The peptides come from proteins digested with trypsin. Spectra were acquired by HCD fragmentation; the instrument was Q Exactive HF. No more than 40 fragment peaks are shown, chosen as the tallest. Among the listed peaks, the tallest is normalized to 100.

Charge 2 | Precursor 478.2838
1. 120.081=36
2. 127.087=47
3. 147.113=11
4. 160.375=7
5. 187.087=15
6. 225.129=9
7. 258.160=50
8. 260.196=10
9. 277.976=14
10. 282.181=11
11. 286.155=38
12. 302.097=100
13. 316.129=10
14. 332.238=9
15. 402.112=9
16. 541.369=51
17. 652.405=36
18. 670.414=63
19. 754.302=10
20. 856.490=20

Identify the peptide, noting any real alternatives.
VWEPIALK
Estimated confidence: 99%
Also possible: n/a

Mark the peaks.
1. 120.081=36 unknown
2. 127.087=47 unknown
3. 147.113=11 y1
4. 160.375=7 unknown
5. 187.087=15 unknown
6. 225.129=9 unknown
7. 258.160=50 a2
8. 260.196=10 y2
9. 277.976=14 unknown
10. 282.181=11 int(PIA)
11. 286.155=38 b2
12. 302.097=100 unknown
13. 316.129=10 int(WE)
14. 332.238=9 unknown
15. 402.112=9 unknown
16. 541.369=51 y5
17. 652.405=36 y6-H2O
18. 670.414=63 y6
19. 754.302=10 unknown
20. 856.490=20 y7

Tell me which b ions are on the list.
b2.

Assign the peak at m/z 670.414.
What appears at m/z 670.414 is y6, namely the last 6 residues (EPIALK), charge 1+.